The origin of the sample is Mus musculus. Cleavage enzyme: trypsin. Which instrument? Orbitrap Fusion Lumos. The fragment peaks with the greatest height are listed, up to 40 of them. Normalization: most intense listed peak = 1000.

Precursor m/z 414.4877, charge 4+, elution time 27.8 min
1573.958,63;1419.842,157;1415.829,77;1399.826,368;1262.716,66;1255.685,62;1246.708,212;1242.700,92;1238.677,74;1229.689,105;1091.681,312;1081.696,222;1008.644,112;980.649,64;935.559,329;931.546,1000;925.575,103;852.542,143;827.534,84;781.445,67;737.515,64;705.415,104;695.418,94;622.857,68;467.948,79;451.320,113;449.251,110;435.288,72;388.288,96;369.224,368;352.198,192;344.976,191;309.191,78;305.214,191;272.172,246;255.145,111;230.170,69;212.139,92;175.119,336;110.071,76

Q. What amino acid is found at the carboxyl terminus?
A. Arginine, written R.

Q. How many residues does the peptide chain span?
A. A total of 8 residues.

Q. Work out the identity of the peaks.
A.
mz,ion
175.12,y1
255.15,y2-17
272.17,y2
305.21,intact tag
352.20,y3-17
369.22,y3
449.25,y4-17
705.42,y6-98
737.52,b1
852.54,b2
980.65,a3
1008.64,b3
1091.68,b4-98

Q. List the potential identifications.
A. (tmtpro)-K(tmtpro)DRT(ph)PPPR
Reliability: 99%
Other possibilities: none in contention

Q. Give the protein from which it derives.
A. Small ribosomal subunit protein eS26 (Rps26, P62855), residues 93 to 100.